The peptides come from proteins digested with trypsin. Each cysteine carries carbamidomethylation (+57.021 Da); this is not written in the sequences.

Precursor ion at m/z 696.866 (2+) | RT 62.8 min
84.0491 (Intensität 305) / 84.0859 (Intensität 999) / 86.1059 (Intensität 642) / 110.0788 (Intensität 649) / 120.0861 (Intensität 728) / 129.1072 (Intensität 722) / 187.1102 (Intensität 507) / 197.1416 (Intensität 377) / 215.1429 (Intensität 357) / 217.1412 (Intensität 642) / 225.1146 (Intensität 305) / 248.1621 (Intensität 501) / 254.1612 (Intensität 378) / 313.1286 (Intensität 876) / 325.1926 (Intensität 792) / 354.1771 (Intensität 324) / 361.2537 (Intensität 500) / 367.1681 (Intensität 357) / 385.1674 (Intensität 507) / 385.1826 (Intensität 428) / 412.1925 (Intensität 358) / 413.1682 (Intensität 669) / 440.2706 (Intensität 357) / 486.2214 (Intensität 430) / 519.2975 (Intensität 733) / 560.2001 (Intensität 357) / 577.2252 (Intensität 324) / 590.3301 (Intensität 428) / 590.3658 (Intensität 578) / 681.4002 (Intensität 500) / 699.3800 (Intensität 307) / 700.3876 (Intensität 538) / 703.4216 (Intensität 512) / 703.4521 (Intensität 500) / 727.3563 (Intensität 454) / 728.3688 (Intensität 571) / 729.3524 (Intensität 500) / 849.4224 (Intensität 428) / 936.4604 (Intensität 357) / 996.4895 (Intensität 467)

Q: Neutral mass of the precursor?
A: 1391.717 Da. Working: subtract the proton mass 1.00728 from the m/z, then multiply by 2.

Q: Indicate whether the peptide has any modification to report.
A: Affirmative: oxidation on M5.

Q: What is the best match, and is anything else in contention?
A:
1. QSDVM[Oxidation]IIAGTLTK (prob. 99%)

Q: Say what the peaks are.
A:
m/z 248.16: y2
m/z 361.25: y3
m/z 519.30: y5
m/z 590.37: y6
m/z 703.42: y7
m/z 577.23: b5
m/z 412.19: b4-H2O
m/z 413.17: b4-NH3
m/z 560.20: b5-NH3

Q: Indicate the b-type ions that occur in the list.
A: b5.

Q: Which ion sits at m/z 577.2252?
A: For m/z 577.2252, the assignment is b5: the first 5 residues (QSDVM), charge 1+.